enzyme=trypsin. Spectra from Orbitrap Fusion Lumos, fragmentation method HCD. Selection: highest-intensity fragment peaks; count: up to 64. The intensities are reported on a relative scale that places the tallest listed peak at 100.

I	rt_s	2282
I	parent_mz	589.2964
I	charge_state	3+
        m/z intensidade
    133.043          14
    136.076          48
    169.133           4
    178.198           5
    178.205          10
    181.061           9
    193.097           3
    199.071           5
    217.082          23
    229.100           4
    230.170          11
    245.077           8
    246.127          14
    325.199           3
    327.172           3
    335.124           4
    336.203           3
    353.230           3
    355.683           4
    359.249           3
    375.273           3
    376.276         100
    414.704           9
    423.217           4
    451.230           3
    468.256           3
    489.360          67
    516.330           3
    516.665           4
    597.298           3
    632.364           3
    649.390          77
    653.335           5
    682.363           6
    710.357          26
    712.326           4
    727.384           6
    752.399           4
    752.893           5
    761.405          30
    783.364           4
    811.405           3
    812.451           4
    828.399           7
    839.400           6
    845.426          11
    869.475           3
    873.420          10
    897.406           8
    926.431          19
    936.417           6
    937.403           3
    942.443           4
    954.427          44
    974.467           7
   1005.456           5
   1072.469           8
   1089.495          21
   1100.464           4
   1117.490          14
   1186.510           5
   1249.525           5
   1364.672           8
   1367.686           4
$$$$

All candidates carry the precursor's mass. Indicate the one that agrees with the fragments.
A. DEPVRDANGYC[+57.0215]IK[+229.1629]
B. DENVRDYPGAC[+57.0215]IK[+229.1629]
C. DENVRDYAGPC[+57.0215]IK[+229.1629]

A; DEPVRDANGYC[+57.0215]IK[+229.1629]. b and y ion matches: 14 for A, 7 for B and 7 for C.

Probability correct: 99%
Labelled peaks: {"y1": 376.276, "y2": 489.360, "y3": 649.390, "y3^2": 325.199, "y4": 812.451, "y5": 869.475, "y11^2": 761.405, "b2": 245.077, "b5": 597.298, "b6": 712.326, "b7": 783.364, "b8": 897.406, "b9": 954.427, "b10": 1117.490, "y1-NH3": 359.249, "y3-NH3": 632.364, "y11-H2O^2": 752.399, "y11-NH3^2": 752.893, "b9-H2O": 936.417, "b9-NH3": 937.403, "b10-NH3": 1100.464, "a2": 217.082, "a9": 926.431, "a10": 1089.495, "internal PVR": 353.230, "internal PVRD": 468.256, "internal PVRDAN": 653.335, "imm. C(cam)": 133.043, "imm. Y": 136.076, "cleaved tag": 230.170}